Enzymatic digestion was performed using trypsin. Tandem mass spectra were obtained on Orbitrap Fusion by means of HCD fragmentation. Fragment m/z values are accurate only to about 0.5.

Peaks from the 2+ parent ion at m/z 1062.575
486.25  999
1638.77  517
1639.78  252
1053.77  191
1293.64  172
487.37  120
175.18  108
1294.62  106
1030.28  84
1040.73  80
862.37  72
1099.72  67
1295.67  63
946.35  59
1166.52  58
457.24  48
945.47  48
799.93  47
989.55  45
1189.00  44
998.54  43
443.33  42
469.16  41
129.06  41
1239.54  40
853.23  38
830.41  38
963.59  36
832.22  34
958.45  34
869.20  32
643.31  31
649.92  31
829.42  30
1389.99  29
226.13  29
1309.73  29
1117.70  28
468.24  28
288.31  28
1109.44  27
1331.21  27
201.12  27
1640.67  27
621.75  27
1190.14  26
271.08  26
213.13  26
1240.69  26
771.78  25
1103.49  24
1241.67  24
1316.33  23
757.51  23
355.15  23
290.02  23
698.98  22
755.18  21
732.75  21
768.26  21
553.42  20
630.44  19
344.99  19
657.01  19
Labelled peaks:
  175.18 y1
  288.31 y2
  486.25 y4
  1109.44 y10
  1166.52 y11
  862.37 y16^2
  201.12 b2
  630.44 b6
  958.45 b9
  1638.77 b16
  271.08 y2-NH3
  468.24 y4-H2O
  469.16 y4-NH3
  998.54 b10-NH3
  1053.77 p-H2O^2
  487.37 y4+i
  1639.78 b16+i
Top hit: LSAETQATRGPVLQADPTLR (0.90)
PTMs: none; Chemical formula: C90H154N28O31; Theoretical neutral mass: 2123.1335 Da; Intensity explained: 58%; Cleavages seen: 8 of 19; Precursor neutral mass: 2123.135 Da; Order not fixed by the main ion series: L1-S2, A3-E4, T5-Q6, A7-R9, P11-D16, P17-T18